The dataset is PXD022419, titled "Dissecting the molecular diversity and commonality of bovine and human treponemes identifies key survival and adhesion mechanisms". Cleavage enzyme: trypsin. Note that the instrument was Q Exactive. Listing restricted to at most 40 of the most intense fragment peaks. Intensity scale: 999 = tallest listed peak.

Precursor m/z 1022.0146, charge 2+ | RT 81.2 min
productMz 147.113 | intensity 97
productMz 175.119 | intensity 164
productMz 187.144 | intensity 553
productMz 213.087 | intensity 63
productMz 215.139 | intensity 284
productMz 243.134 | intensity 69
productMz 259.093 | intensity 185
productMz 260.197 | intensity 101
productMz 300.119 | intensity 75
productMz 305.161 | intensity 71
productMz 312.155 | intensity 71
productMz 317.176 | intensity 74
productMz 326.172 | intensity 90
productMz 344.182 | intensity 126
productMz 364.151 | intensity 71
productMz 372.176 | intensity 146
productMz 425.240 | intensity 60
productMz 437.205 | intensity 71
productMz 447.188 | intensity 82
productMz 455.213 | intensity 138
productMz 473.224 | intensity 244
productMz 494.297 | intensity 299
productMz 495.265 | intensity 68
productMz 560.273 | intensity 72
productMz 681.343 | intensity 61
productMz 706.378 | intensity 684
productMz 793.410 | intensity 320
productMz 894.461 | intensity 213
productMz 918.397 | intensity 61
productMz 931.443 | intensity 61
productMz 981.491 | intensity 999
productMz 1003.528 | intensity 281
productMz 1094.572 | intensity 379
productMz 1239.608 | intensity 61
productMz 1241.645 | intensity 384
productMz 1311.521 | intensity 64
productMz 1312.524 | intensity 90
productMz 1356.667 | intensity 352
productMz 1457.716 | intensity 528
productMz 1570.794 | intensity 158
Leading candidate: TIEELTDFLSTSPDSFIK
Assignment confidence: high
Modifications: none
Chemical formula: C92H143N19O33
Monoisotopic mass: 2042.0096 Da
Mass error: +2.5 ppm
Share of listed intensity explained: 85%
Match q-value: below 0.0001
Precursor neutral mass: 2042.015 Da
Order not shown by the fragments: T1-I2, P13-D14, S15-F16
Annotated peaks:
productMz 147.113 | intensity 97 | label y1
productMz 175.119 | intensity 164 | label ?
productMz 187.144 | intensity 553 | label a2
productMz 213.087 | intensity 63 | label internal PD
productMz 215.139 | intensity 284 | label b2
productMz 243.134 | intensity 69 | label internal IE
productMz 259.093 | intensity 185 | label internal EE
productMz 260.197 | intensity 101 | label y2
productMz 300.119 | intensity 75 | label internal SPD
productMz 305.161 | intensity 71 | label ?
productMz 312.155 | intensity 71 | label ?
productMz 317.176 | intensity 74 | label ?
productMz 326.172 | intensity 90 | label b3-H2O
productMz 344.182 | intensity 126 | label b3
productMz 364.151 | intensity 71 | label internal TDF
productMz 372.176 | intensity 146 | label internal IEE
productMz 425.240 | intensity 60 | label ?
productMz 437.205 | intensity 71 | label ?
productMz 447.188 | intensity 82 | label internal PDSF
productMz 455.213 | intensity 138 | label b4-H2O
productMz 473.224 | intensity 244 | label b4
productMz 494.297 | intensity 299 | label y4
productMz 495.265 | intensity 68 | label ?
productMz 560.273 | intensity 72 | label internal PDSFI
productMz 681.343 | intensity 61 | label ?
productMz 706.378 | intensity 684 | label y6
productMz 793.410 | intensity 320 | label y7
productMz 894.461 | intensity 213 | label y8
productMz 918.397 | intensity 61 | label ?
productMz 931.443 | intensity 61 | label b8-H2O
productMz 981.491 | intensity 999 | label y9
productMz 1003.528 | intensity 281 | label ?
productMz 1094.572 | intensity 379 | label y10
productMz 1239.608 | intensity 61 | label ?
productMz 1241.645 | intensity 384 | label y11
productMz 1311.521 | intensity 64 | label ?
productMz 1312.524 | intensity 90 | label ?
productMz 1356.667 | intensity 352 | label y12
productMz 1457.716 | intensity 528 | label y13
productMz 1570.794 | intensity 158 | label y14